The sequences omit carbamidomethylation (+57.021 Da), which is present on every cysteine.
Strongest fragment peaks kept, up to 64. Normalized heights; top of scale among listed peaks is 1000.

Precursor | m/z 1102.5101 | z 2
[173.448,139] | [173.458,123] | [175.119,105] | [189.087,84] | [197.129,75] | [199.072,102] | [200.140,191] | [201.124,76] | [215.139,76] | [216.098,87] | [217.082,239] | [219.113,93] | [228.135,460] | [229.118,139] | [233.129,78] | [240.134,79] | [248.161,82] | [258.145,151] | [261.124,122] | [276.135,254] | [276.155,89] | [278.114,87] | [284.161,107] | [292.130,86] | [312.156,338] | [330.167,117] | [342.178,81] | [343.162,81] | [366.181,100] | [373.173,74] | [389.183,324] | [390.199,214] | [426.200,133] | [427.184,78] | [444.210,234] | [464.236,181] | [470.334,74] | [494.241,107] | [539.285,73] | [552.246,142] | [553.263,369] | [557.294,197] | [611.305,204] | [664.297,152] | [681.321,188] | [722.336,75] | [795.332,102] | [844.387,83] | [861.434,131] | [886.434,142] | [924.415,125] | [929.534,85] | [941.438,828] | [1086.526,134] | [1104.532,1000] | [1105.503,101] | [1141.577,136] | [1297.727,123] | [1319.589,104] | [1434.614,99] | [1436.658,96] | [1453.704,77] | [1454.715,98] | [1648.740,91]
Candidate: DTINLNVDTNYPYQYNEK (near certain, 99%)
Modifications: none; Precursor mass error: -0.6 ppm; Intensity explained: 46%; Protein: Alpha-2-macroglobulin family protein (HMPREF0397_0223, D5RAI8); Species: Fusobacterium nucleatum; Precursor neutral mass: 2203.006 Da; Residues whose order the peaks leave open: D1-T2, N6-V7, T9-Y11, E17-K18
Peaks accounted for:
ion	m/z
y2	276.155
y3	390.199
y4	553.263
y5	681.321
y6	844.387
y7	941.438
y10	1319.589
y11	1434.614
b2	217.082
b3	330.167
b4	444.210
b5	557.294
y2-H2O	258.145
y3-NH3	373.173
y5-NH3	664.297
y7-NH3	924.415
b2-H2O	199.072
b3-H2O	312.156
b4-H2O	426.200
b4-NH3	427.184
b5-H2O	539.285
a2	189.087
internal NLN	342.178
internal PYQ	389.183
internal YPYQ	552.246
internal PYQYNE	795.332

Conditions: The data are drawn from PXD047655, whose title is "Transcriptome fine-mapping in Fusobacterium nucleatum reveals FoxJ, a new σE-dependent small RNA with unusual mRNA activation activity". Derived from Fusobacterium nucleatum subsp. nucleatum ATCC 23726. Sample conditions: strain: ATCC 23726; material: cells; genome: NZ_CP028109.1. The peptides result from digestion with trypsin. The mass spectrometer used was Orbitrap Fusion, with HCD as the fragmentation method.